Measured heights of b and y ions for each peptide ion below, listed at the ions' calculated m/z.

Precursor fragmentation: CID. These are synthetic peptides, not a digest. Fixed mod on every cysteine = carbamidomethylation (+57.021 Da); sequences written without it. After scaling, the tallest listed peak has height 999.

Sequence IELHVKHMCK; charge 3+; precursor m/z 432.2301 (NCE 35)
• pk 147.113 20 y1
• pk 219.596 10 y3++
• pk 243.134 210 b2
• pk 288.125 170 y4++
• pk 307.143 20 y2
• pk 352.173 70 y5++
• pk 356.218 20 b3
• pk 360.724 50 b6++
• pk 401.707 90 y6++
• pk 438.184 30 y3
• pk 470.236 120 y7++
• pk 493.277 30 b4
• pk 494.773 20 b8++
• pk 526.778 999 y8++
• pk 575.243 160 y4
• pk 591.300 599 y9++
• pk 592.345 340 b5
• pk 703.338 20 y5
• pk 720.440 40 b6
• pk 802.406 30 y6

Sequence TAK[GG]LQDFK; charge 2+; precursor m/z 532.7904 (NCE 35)
• pk 173.092 50 b2
• pk 294.181 729 y2
• pk 328.690 10 b5++
• pk 409.208 240 y3
• pk 415.230 470 b3
• pk 446.748 999 y6++
• pk 482.267 200 y7++
• pk 528.314 10 b4
• pk 537.267 20 y4
• pk 650.351 619 y5
• pk 656.373 140 b5
• pk 771.400 549 b6
• pk 892.489 280 y6
• pk 918.468 100 b7

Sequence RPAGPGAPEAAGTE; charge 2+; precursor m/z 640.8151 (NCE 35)
• pk 249.108 70 y2
• pk 254.161 40 b2
• pk 306.130 50 y3
• pk 325.198 40 b3
• pk 377.167 40 y4
• pk 382.220 40 b4
• pk 417.217 20 b9++
• pk 448.204 90 y5
• pk 452.735 50 b10++
• pk 479.272 50 b5
• pk 488.254 170 b11++
• pk 516.765 230 b12++
• pk 536.294 50 b6
• pk 567.289 999 b13++
• pk 577.246 120 y6
• pk 607.331 689 b7
• pk 674.299 420 y7
• pk 704.384 60 b8
• pk 745.336 80 y8
• pk 802.358 90 y9
• pk 833.426 180 b9
• pk 899.411 50 y10
• pk 904.464 310 b10
• pk 956.432 50 y11
• pk 975.501 410 b11
• pk 1027.469 50 y12
• pk 1032.522 180 b12
• pk 1133.570 40 b13

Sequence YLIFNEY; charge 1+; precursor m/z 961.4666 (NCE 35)
• pk 277.155 31 b2
• pk 311.124 42 y2
• pk 390.239 146 b3
• pk 425.167 125 y3
• pk 537.307 208 b4
• pk 572.235 437 y4
• pk 651.350 239 b5
• pk 685.319 302 y5
• pk 780.393 999 b6
• pk 798.403 21 y6

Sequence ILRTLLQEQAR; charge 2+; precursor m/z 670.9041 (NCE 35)
• pk 227.175 62 b2
• pk 246.156 42 y2
• pk 316.162 21 y5++
• pk 355.750 62 b6++
• pk 372.704 187 y6++
• pk 374.215 437 y3
• pk 383.277 229 b3
• pk 429.246 21 y7++
• pk 479.769 42 y8++
• pk 484.324 146 b4
• pk 503.257 166 y4
• pk 557.820 208 y9++
• pk 583.848 83 b10++
• pk 597.408 375 b5
• pk 614.362 291 y10++
• pk 631.316 479 y5
• pk 710.492 375 b6
• pk 744.400 458 y6
• pk 838.551 395 b7
• pk 857.484 479 y7
• pk 958.532 999 y8
• pk 967.594 833 b8
• pk 1095.652 270 b9
• pk 1166.689 437 b10

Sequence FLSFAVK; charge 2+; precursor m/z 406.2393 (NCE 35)
• pk 147.113 20 y1
• pk 232.647 470 y4++
• pk 261.160 310 b2
• pk 317.218 10 y3
• pk 348.192 30 b3
• pk 464.287 30 y4
• pk 551.319 999 y5
• pk 664.403 60 y6
• pk 665.366 30 b6

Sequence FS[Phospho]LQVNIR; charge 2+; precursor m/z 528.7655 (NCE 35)
• pk 175.119 210 y1
• pk 288.203 180 y2
• pk 315.074 250 b2
• pk 371.732 100 y6++
• pk 402.246 719 y3
• pk 428.158 220 b3
• pk 455.231 130 y7++
• pk 501.314 999 y4
• pk 556.217 220 b4
• pk 629.373 490 y5
• pk 655.285 210 b5
• pk 742.457 300 y6
• pk 769.328 60 b6
• pk 882.412 70 b7
• pk 909.455 110 y7

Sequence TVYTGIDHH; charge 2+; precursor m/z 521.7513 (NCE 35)
• pk 156.077 10 y1
• pk 201.123 270 b2
• pk 289.638 20 y5++
• pk 293.136 60 y2
• pk 340.162 20 y6++
• pk 364.187 90 b3
• pk 408.163 110 y3
• pk 421.693 999 y7++
• pk 444.217 30 b8++
• pk 465.234 80 b4
• pk 471.227 30 y8++
• pk 578.268 330 y5
• pk 635.340 30 b6
• pk 679.316 390 y6
• pk 750.367 30 b7
• pk 842.379 959 y7
• pk 887.426 40 b8